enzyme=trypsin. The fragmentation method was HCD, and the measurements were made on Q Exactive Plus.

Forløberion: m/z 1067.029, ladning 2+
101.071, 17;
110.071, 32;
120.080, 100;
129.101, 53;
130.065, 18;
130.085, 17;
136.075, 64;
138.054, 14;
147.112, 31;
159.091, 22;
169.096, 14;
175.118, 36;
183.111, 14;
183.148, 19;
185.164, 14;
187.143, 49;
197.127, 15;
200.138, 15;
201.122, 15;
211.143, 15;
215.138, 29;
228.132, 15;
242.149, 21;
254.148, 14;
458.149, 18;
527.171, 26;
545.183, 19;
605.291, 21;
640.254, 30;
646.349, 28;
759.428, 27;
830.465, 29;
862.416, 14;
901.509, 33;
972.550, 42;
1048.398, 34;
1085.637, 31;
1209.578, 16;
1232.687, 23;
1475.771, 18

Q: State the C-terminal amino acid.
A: Lysine, symbol K.

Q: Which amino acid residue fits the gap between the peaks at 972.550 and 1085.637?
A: A gap of 113.087 fits leucine or isoleucine (L/I), residue mass 113.084.

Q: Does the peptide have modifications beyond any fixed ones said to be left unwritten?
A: Yes, this peptide carries acetylation on the N-terminus and a diglycine remnant of ubiquitin on K18.

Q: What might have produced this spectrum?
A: (+42.01)-ADNDSLDQFLAAAIDAAK(+114.04)K (very strong)

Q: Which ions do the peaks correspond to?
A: 120.080 (immonium F); 129.101 (y1-H2O); 972.550 (y9); 1048.398 (b9); 901.509 (y8); 147.112 (y1); 1085.637 (y10); 640.254 (b6-H2O); 830.465 (y7); 646.349 (y5); 759.428 (y6); 527.171 (b5-H2O); 1232.687 (y11); 545.183 (b5); 1475.771 (y13); 458.149 (b4); 130.085 (y1-NH3); 101.071 (immonium Q); 201.122 (SL internal); 183.111 (SL-H2O internal)

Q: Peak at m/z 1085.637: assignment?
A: m/z: 1085.637 | Ion: y10 | Description: the last 10 residues (LAAAIDAAKK), charge 1+

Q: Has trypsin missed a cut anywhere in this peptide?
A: No.

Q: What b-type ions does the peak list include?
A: b4, b5 and b9.